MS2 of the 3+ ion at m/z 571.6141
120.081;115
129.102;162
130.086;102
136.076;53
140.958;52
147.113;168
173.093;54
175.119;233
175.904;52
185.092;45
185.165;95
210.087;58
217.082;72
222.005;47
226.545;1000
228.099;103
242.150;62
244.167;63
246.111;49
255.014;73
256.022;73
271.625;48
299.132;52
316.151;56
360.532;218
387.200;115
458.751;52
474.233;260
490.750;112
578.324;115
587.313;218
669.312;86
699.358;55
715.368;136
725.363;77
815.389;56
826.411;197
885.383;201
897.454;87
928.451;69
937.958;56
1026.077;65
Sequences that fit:
* AHM(ox)DVVTDLQLSPDR (prob. 99%)
Modified residues: oxidation on M3
Mass error: +0.3 ppm
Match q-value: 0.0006
Source protein: Eukaryotic translation initiation factor 3 subunit I (TIF34, A0A165TTV4)
Measured neutral mass: 1711.820 Da
Residues whose order the peaks leave open: A1-V6, T7-D8, P13-D14
Peak labels:
120.081;115 ?
129.102;162 ?
130.086;102 ?
136.076;53 ?
140.958;52 ?
147.113;168 ?
173.093;54 ?
175.119;233 y1
175.904;52 ?
185.092;45 ?
185.165;95 ?
210.087;58 ?
217.082;72 ?
222.005;47 ?
226.545;1000 ?
228.099;103 ?
242.150;62 ?
244.167;63 ?
246.111;49 ?
255.014;73 ?
256.022;73 ?
271.625;48 ?
299.132;52 ?
316.151;56 VTD internal
360.532;218 ?
387.200;115 y3
458.751;52 ?
474.233;260 y4
490.750;112 ?
578.324;115 ?
587.313;218 y5
669.312;86 b6
699.358;55 ?
715.368;136 y6
725.363;77 ?
815.389;56 ?
826.411;197 ?
885.383;201 b8
897.454;87 ?
928.451;69 ?
937.958;56 ?
1026.077;65 ?

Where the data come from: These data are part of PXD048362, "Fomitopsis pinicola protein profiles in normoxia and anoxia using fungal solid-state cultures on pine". Origin (species): Fomitopsis pinicola. Digest: trypsin. Acquisition instrument: Orbitrap Exploris 480.